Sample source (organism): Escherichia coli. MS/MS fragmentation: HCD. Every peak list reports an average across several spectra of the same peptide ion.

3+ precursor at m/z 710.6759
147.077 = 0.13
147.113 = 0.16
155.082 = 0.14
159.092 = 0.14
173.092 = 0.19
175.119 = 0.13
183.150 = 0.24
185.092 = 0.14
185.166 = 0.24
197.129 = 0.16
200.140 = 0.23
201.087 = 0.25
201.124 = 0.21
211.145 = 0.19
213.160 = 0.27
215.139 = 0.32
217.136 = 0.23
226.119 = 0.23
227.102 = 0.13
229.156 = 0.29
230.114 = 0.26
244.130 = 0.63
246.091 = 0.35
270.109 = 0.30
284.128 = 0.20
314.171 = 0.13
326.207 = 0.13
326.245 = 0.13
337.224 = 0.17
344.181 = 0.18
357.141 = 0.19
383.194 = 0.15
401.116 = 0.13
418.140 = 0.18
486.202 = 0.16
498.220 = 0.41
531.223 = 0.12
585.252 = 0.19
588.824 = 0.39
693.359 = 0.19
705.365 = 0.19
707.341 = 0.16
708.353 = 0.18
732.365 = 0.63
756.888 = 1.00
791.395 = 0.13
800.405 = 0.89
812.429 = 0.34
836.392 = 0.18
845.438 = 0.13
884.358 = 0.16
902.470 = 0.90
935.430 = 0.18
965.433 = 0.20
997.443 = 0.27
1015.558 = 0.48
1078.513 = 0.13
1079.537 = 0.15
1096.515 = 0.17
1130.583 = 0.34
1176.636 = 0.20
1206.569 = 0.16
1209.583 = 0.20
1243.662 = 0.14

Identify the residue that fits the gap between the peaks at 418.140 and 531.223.
The spacing comes out at 113.083. That corresponds to leucine or isoleucine (L/I), residue mass 113.084.

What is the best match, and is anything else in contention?
* GDMNISPGDLDIGIGEENRK - high

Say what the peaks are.
147.113: y1, 732.365: y6, 902.470: y8, 1015.558: y9, 1130.583: y10, 1243.662: y11, 756.888: y14++, 800.405: y15++, 418.140: b4, 531.223: b5, 791.395: y15-H2O++, 401.116: b4-NH3, 270.109: internal PGD, 357.141: internal SPGD, 383.194: internal PGDL, 498.220: internal PGDLD

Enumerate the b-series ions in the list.
b4 and b5.

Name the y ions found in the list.
y1, y6, y8, y9, y10, y11, y14 and y15.